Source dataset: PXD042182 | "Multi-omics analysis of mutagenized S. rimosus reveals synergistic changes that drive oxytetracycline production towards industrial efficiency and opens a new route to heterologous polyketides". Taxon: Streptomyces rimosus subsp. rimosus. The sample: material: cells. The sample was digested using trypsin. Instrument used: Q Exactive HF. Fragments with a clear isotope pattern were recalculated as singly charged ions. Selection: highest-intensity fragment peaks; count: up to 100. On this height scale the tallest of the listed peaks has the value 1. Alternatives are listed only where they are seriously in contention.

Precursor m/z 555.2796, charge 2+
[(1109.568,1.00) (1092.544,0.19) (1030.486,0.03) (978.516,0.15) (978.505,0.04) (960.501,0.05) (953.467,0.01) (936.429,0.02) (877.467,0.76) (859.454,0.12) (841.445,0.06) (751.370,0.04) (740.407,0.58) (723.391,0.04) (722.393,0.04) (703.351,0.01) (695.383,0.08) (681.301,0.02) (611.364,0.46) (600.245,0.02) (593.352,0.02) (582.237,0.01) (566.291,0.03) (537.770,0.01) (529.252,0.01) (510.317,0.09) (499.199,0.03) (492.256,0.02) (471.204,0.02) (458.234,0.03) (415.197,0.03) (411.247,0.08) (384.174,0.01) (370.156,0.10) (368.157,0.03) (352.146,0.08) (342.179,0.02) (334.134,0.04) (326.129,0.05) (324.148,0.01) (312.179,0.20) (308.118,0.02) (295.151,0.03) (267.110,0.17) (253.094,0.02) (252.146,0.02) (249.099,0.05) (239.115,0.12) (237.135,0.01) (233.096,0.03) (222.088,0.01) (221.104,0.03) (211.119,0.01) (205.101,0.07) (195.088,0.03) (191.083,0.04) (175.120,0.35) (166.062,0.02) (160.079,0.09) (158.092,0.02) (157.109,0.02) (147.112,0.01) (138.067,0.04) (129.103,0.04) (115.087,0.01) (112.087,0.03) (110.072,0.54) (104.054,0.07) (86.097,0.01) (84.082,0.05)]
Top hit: MTHETVVHR
ID confidence: 0.99
Also possible: n/a
Mods: none
Formula: C46H76N16O14S
Calculated mass: 1108.5448 Da
Backbone bonds with an ion: 8 of 8
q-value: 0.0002
From protein: Maleylpyruvate isomerase family mycothiol-dependent enzyme (SRIMR7_28750, A0ABY3Z8P5)
Species: Streptomyces rimosus
Observed mass: 1108.545 Da
Residues the ladder does not order: none
Peak labels: y_7 at 877.467, y_6 at 740.407, immonium H at 110.072, y_5 at 611.364, y_1 at 175.120, y_2 at 312.179, HE internal at 267.110, y_8 at 978.516, TH internal at 239.115, y_7-H2O at 859.454, b_3 at 370.156, y_4 at 510.317, y_3 at 411.247, b_3-H2O at 352.146, immonium M at 104.054, a_2 at 205.101, y_8-H2O at 960.501, HE-H2O internal at 249.099, y_6-H2O at 722.393, b_4 at 499.199, THE internal at 368.157, TH-H2O internal at 221.104, immonium R-NH3 at 112.087, b_2 at 233.096, y_2-NH3 at 295.151, y_5-H2O at 593.352, y_1-H2O at 157.109, y_1-NH3 at 158.092, b_5 at 600.245, a_4 at 471.204, b_6-H2O at 681.301, b_5-H2O at 582.237, TH-CO internal at 211.119, VH internal at 237.135